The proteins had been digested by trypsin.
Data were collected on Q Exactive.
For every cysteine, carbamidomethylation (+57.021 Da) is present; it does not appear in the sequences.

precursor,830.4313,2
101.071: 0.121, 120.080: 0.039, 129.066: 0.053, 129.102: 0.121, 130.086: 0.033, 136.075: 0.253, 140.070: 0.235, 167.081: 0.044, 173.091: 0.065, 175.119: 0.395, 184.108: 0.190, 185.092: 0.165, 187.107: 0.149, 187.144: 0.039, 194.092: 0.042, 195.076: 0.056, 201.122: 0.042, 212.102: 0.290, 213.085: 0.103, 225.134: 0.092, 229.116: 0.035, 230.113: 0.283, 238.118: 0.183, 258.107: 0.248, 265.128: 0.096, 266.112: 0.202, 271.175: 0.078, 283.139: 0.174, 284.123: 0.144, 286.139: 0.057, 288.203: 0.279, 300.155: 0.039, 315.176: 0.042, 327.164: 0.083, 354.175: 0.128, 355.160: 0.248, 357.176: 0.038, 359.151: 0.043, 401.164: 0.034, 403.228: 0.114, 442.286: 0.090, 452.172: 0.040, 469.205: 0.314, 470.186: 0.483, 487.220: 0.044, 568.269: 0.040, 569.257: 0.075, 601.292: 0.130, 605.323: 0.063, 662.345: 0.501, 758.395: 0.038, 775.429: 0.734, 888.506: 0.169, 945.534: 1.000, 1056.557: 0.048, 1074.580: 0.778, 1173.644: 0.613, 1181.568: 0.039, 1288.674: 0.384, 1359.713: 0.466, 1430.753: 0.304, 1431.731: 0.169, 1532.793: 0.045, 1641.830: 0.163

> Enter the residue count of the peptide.
It has 16 residues.

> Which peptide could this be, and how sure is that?
QTAADVEGILGSTELR
Reliability: almost certain, 99%
Other contenders: none close

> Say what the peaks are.
a1 101.071
int. TA 173.091
y1 175.119
int. VE-CO 201.122
b2-H2O 212.102
b2-NH3 213.085
int. VE 229.116
b2 230.113
int. AAD 258.107
y2-NH3 271.175
b3-H2O 283.139
b3-NH3 284.123
int. ADV 286.139
y2 288.203
int. EGI 300.155
b4-H2O 354.175
b4-NH3 355.160
int. AADV 357.176
int. DVEG 401.164
b5-H2O 469.205
b5-NH3 470.186
b5 487.220
b6-H2O 568.269
b6-NH3 569.257
y5 605.323
y6 662.345
y7-NH3 758.395
y7 775.429
y8 888.506
y9 945.534
y10-H2O 1056.557
y10 1074.580
y11 1173.644
y12 1288.674
y13 1359.713
y14 1430.753